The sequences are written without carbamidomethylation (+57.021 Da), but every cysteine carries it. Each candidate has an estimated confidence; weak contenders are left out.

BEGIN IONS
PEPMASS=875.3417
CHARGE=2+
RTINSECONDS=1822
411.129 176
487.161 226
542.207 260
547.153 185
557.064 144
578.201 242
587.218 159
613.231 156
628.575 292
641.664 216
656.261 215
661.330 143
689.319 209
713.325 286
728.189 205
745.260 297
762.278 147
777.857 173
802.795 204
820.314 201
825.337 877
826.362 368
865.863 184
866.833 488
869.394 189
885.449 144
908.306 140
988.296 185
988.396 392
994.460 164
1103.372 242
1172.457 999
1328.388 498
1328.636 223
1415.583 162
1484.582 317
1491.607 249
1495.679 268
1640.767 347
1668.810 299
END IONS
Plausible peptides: {"GWDSNW(+15.99)YGGNDYGDK": "25%", "GW(+15.99)DSNWYGGNDYGDK": "10%"}
The doubt is over which residue is modified.
Peak assignments under the best match: 542.21 = b5-H2O, 587.22 = y10-NH3²⁺, 745.26 = b6-NH3, 762.28 = b6, 825.34 = y8, 866.83 = precursor-NH3²⁺, 908.31 = b7-NH3, 988.40 = y9, 1172.46 = y10-H2O

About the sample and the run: Source organism: Flavobacterium johnsoniae. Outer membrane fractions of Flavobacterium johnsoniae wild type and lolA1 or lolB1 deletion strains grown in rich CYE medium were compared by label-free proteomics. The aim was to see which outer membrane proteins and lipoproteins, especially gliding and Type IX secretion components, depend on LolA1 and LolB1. Protease for the digest: trypsin. The experiment used timsTOF Pro as its mass spectrometer.